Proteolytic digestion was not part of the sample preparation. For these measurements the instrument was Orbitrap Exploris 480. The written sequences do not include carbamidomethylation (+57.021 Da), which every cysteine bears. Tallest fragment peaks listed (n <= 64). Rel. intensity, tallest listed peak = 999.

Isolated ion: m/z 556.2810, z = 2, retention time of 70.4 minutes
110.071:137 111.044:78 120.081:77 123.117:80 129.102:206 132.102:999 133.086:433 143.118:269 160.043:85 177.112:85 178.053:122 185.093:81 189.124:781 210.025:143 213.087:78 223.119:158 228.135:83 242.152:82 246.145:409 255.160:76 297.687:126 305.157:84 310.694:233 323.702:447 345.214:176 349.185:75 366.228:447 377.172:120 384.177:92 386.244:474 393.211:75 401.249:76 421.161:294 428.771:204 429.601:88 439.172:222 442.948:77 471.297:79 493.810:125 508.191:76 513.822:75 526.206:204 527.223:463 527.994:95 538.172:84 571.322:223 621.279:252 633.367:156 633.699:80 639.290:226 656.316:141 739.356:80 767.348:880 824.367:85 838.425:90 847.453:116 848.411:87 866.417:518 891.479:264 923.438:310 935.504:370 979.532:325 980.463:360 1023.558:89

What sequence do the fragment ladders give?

A precursor at m/z 556.2810 with charge 2+ means a neutral mass of 1110.547 Da.

y ladder (C-terminus first), start = water + proton (19.018):
y1 132.102: +113.084 = L/I
y2 189.124: +57.022 = G
y3 246.145: +57.021 = G
y4 345.214: +99.069 = V
From the end of the y ladder to the whole peptide (MH+): 766.34 = a stretch of undetermined residues

b ions in order from the N-terminus, measured from a proton (1.007):
b? 439.172: +438.165 = a stretch of undetermined residues
b? 526.206: +87.034 = S
b? 639.290: +113.084 = L/I
b? 767.348: +128.058 = Q
b? 866.417: +99.069 = V
b? 923.438: +57.021 = G
b? 980.463: +57.025 = G
Final b -> MH+ less water: 113.08 = L/I

Together the steps give [438.165]SLQVGGL, with each open stretch written as its mass. L stands for leucine or isoleucine, which have the same mass.

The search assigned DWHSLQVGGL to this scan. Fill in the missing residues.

DWH accounts for the 438.165 gap (calc. 438.165).
Whole peptide: calculated 1110.546 Da, measured 1110.547.

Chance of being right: 0.99
Labelled peaks: immonium H (110.071), y1 (132.102), y2 (189.124), y3-H2O (228.135), int LQ (242.152), y3 (246.145), y4 (345.214), b6²⁺ (384.177), b3-H2O (421.161), b3 (439.172), b4-H2O (508.191), b4 (526.206), b5-H2O (621.279), b5 (639.290), a6 (739.356), b6 (767.348), a7 (838.425), b7-H2O (848.411), b7 (866.417), b8 (923.438), b9 (980.463)